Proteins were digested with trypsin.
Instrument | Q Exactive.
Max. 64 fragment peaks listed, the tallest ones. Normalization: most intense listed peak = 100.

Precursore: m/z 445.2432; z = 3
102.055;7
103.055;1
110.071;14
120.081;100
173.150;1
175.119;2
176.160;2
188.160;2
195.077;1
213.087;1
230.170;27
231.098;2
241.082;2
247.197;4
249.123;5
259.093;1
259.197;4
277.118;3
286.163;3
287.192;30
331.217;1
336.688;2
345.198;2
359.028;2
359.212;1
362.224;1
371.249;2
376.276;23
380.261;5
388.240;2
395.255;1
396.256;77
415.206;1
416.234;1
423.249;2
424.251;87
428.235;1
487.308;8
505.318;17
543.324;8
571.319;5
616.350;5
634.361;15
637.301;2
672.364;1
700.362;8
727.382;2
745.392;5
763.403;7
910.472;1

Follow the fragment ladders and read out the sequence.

Converting the precursor at m/z 445.2432 (3+) to neutral mass gives 1332.708 Da.

y series from the C-terminal end, starting value H2O + H+ (19.018):
y1 376.276: +357.258 = K(+229.16)
y2 505.318: +129.042 = E
y3 634.361: +129.043 = E
y4 763.403: +129.042 = E
y5 910.472: +147.069 = F
Delta mass, final y ion to intact peptide (MH+): 423.24 = tentatively G + H, after taking off the terminal +229.16, order unknown

The b series is read from the N-terminus and starts from a proton (1.007):
b1 287.192: +286.185 = G with the terminal +229.16
b2 424.251: +137.059 = H
b3 571.319: +147.068 = F
b4 700.362: +129.043 = E
From the last b ion up to MH+ less water: 615.34 = residues left unassigned

The peptide (tmt)-GHFEEEK(tmt) is the match, with a theoretical mass of 1332.708 Da.

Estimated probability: 0.99
Matched peaks:
mz,ion
120.081,imm(F)
424.251,b2
396.256,a2
287.192,b1
230.170,intact tag
376.276,y1
505.318,y2
634.361,y3
110.071,imm(H)
543.324,a3
487.308,y2-H2O
700.362,b4
102.055,imm(E)
763.403,y4
616.350,y3-H2O
745.392,y4-H2O
571.319,b3
249.123,internal FE-CO
259.197,a1
286.163,b3^2
277.118,internal FE
241.082,internal EE-H2O
231.098,internal EE-CO
415.206,b5^2
910.472,y5
672.364,a4
259.093,internal EE